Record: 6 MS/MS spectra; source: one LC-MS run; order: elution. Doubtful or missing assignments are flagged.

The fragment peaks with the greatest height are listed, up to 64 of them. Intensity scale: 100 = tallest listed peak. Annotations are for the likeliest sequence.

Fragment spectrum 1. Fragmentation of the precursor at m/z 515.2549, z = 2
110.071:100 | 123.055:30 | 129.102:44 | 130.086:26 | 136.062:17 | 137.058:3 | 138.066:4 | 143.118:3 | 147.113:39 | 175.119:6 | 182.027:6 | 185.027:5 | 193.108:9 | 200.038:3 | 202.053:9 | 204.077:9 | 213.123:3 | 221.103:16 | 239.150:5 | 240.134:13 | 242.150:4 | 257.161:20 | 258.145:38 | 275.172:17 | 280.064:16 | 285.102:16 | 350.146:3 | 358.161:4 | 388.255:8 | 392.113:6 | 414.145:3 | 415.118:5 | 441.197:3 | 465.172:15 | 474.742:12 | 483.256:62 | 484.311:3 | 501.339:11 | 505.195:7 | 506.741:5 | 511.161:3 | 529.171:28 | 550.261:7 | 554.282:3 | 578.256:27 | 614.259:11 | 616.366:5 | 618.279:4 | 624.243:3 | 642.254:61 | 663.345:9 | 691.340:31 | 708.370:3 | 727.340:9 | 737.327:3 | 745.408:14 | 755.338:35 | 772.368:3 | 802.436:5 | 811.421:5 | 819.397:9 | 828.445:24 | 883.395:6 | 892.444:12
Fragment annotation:
m/z 147.113: y1 +K
m/z 275.172: y2 +Q
m/z 388.255: y3 +L
m/z 501.339: y4 +L
m/z 616.366: y5 +D
m/z 745.408: y6 +E
m/z 892.444: y7 +M[Oxidation]
m/z 285.102: b2 +HM[Oxidation]
m/z 414.145: b3 +E
m/z 529.171: b4 +D
m/z 642.254: b5 +L
m/z 755.338: b6 +L
m/z 883.395: b7 +Q
m/z 129.102: y1-H2O
m/z 130.086: y1-NH3
m/z 257.161: y2-H2O
m/z 258.145: y2-NH3
m/z 484.311: y4-NH3
m/z 828.445: y7-CH4SO
m/z 221.103: b2-CH4SO
m/z 350.146: b3-CH4SO
m/z 465.172: b4-CH4SO
m/z 511.161: b4-H2O
m/z 578.256: b5-CH4SO
m/z 624.243: b5-H2O
m/z 691.340: b6-CH4SO
m/z 737.327: b6-H2O
m/z 819.397: b7-CH4SO
m/z 614.259: a5
m/z 727.340: a6
m/z 483.256: precursor-CH4SO(2+)
m/z 506.741: precursor-NH3(2+)
m/z 242.150: LQ internal
m/z 358.161: EDL internal
m/z 392.113: M[Oxidation]ED internal
m/z 505.195: M[Oxidation]EDL internal
m/z 110.071: imm(H)
Plausible peptides:
1. HM[Oxidation]EDLLQK: 99%
Error: -0.8 ppm; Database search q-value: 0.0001

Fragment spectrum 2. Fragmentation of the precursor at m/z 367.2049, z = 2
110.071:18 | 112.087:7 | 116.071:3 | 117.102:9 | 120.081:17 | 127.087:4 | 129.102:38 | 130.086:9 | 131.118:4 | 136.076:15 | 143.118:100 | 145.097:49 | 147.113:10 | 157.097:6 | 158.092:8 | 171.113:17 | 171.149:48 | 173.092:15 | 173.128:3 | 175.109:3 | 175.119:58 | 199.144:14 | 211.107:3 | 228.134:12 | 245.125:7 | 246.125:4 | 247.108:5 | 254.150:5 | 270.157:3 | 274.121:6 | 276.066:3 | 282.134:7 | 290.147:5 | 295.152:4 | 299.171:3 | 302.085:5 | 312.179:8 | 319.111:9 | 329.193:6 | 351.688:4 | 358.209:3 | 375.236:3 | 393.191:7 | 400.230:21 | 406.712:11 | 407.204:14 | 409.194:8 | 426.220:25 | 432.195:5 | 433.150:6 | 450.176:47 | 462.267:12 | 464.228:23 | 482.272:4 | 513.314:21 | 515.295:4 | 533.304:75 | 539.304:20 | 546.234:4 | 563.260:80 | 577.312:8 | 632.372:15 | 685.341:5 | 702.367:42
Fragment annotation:
m/z 175.119: y1 +R
m/z 393.191: y3 +AM[Oxidation]
m/z 464.228: y4 +A
m/z 577.312: y5 +I
m/z 157.097: b2 +GV
m/z 158.092: y1-NH3
m/z 329.193: y3-CH4SO
m/z 400.230: y4-CH4SO
m/z 513.314: y5-CH4SO
m/z 129.102: a2
m/z 112.087: imm(R-NH3)
Plausible peptides:
1. GVIAAM[Oxidation]R: 85%
2. GVLSMAR: 5%
Another sequence also explains some of the peaks.
Error: +0.0 ppm; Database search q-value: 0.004

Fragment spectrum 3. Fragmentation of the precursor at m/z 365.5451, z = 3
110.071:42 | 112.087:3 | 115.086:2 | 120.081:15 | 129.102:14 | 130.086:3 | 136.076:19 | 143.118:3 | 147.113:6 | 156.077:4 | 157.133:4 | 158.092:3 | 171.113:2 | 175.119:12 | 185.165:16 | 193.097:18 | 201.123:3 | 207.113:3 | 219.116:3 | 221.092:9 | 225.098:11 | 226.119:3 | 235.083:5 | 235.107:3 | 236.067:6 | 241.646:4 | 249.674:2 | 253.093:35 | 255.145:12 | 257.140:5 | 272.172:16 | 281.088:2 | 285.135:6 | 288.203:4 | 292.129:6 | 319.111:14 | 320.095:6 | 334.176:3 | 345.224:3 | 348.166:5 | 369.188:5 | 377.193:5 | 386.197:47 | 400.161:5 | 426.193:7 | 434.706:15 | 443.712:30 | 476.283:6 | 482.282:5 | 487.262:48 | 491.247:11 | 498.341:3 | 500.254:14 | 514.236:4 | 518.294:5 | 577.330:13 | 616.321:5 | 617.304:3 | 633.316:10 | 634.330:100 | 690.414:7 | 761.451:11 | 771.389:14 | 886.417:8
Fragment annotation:
m/z 147.113: y1 +K
m/z 476.283: y4 +SNK
m/z 577.330: y5 +T
m/z 690.414: y6 +L
m/z 761.451: y7 +A
m/z 171.113: b2 +LG
m/z 334.176: b3 +Y
m/z 518.294: b5 +AL
m/z 129.102: y1-H2O
m/z 130.086: y1-NH3
m/z 143.118: a2
m/z 136.076: imm(Y)
Plausible peptides:
1. LGYALTSNKK: 90%
Error: +0.3 ppm; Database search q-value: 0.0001

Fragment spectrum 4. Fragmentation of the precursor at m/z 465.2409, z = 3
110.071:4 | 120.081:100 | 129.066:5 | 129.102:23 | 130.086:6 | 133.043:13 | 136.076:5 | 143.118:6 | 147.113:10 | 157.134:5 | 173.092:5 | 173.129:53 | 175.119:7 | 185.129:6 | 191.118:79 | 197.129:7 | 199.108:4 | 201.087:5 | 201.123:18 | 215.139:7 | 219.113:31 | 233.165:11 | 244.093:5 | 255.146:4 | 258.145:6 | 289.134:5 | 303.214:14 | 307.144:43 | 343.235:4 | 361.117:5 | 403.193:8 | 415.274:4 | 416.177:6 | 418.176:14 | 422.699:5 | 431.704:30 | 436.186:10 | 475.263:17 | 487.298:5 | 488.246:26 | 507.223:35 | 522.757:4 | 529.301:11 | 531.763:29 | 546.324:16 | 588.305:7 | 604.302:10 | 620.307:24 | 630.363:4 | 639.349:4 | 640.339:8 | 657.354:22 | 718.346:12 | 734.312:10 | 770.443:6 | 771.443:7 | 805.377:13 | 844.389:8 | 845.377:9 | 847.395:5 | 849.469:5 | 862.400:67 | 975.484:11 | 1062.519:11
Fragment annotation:
m/z 147.113: y1 +K
m/z 303.214: y2 +R
m/z 475.263: y4 +GD
m/z 604.302: y5 +E
m/z 718.346: y6 +N
m/z 805.377: y7 +S
m/z 403.193: y7(2+)
m/z 862.400: y8 +G
m/z 431.704: y8(2+)
m/z 975.484: y9 +L
m/z 488.246: y9(2+)
m/z 1062.519: y10 +S
m/z 531.763: y10(2+)
m/z 588.305: y11(2+) +L
m/z 219.113: b2 +AF
m/z 129.102: y1-H2O
m/z 130.086: y1-NH3
m/z 844.389: y8-H2O
m/z 845.377: y8-NH3
m/z 422.699: y8-H2O(2+)
m/z 522.757: y10-H2O(2+)
m/z 191.118: a2
m/z 173.129: LS-CO internal
m/z 201.123: LS internal
m/z 244.093: NE internal
m/z 258.145: SLG internal
m/z 120.081: imm(F)
Plausible peptides:
1. AFLSLGSNEGDRK: 99%
Error: +0.8 ppm; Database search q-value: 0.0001
Probable second peptide in the scan: KITADQLLAEC[Carbamidomethyl]K (3+), giving y2 307.144, b3 343.235, y3 436.186, y4 507.223, b5 529.301, y5 620.307, b6 657.354, b7 770.443

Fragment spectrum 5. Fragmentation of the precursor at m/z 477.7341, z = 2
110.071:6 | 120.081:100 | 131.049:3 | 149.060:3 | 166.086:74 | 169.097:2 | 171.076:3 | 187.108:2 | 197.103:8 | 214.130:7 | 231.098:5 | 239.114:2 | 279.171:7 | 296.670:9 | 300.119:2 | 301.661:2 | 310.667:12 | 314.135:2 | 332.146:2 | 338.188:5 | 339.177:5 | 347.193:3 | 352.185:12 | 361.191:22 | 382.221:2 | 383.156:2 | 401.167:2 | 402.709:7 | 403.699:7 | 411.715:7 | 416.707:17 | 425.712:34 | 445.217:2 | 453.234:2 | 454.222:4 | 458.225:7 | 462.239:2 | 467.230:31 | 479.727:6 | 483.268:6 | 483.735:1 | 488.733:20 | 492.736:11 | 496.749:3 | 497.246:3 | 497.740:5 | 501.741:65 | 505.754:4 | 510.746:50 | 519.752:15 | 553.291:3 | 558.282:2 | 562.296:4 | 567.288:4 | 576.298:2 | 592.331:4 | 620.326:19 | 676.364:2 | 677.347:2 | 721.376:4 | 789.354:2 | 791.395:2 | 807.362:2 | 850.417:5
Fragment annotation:
m/z 676.364: y6-CH4SO
m/z 791.395: y7-CH4SO
m/z 187.108: a2
m/z 120.081: imm(F)
Plausible peptides:
1. VDFDLAM[Oxidation]K: 60%

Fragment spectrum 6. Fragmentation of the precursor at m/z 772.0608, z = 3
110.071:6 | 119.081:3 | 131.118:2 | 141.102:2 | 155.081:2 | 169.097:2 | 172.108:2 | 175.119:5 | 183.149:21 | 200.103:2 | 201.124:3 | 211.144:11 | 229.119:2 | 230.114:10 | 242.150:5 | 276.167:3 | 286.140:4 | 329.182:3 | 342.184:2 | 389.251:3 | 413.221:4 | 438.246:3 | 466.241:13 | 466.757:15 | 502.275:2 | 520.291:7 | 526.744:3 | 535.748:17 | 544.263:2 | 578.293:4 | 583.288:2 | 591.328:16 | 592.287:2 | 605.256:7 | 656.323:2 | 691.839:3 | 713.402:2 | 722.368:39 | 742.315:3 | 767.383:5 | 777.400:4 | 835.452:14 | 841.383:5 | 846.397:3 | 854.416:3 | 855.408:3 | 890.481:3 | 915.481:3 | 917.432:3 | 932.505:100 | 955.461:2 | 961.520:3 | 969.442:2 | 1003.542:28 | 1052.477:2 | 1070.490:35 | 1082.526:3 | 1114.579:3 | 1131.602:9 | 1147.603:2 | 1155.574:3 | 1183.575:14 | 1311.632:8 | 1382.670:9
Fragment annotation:
m/z 175.119: y1 +R
m/z 276.167: y2 +T
m/z 389.251: y3 +L
m/z 520.291: y4 +M
m/z 591.328: y5 +A
m/z 722.368: y6 +M
m/z 835.452: y7 +I
m/z 932.505: y8 +P
m/z 466.757: y8(2+)
m/z 1003.542: y9 +A
m/z 502.275: y9(2+)
m/z 1131.602: y10 +Q
m/z 230.114: b2 +TQ
m/z 329.182: b3 +V
m/z 466.241: b4 +H
m/z 767.383: b7 +PGF
m/z 854.416: b8 +S
m/z 955.461: b9 +T
m/z 1070.490: b10 +D
m/z 535.748: b10(2+)
m/z 1183.575: b11 +L
m/z 592.287: b11(2+)
m/z 1311.632: b12 +Q
m/z 656.323: b12(2+)
m/z 1382.670: b13 +A
m/z 691.839: b13(2+)
m/z 915.481: y8-NH3
m/z 1114.579: y10-NH3
m/z 1052.477: b10-H2O
m/z 526.744: b10-H2O(2+)
m/z 583.288: b11-H2O(2+)
m/z 438.246: a4
m/z 1155.574: a11
m/z 141.102: AP-CO internal
m/z 155.081: PG internal
m/z 169.097: AP internal
m/z 172.108: QA-CO internal
m/z 183.149: PI-CO internal
m/z 200.103: QA internal
m/z 201.124: DL-CO internal
m/z 211.144: PI internal
m/z 229.119: DL internal
m/z 242.150: LQ internal
m/z 342.184: PIM internal
m/z 413.221: APIM internal
m/z 544.263: PIMAM internal
m/z 605.256: PGFSTD internal
m/z 110.071: imm(H)
Plausible peptides:
1. TQVHPGFSTDLQAPIMAMLTR: 99%
Error: -0.2 ppm; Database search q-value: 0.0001

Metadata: This one is from Dehalobacter restrictus. The digestion used trypsin. Instrument: Orbitrap Exploris 480, HCD.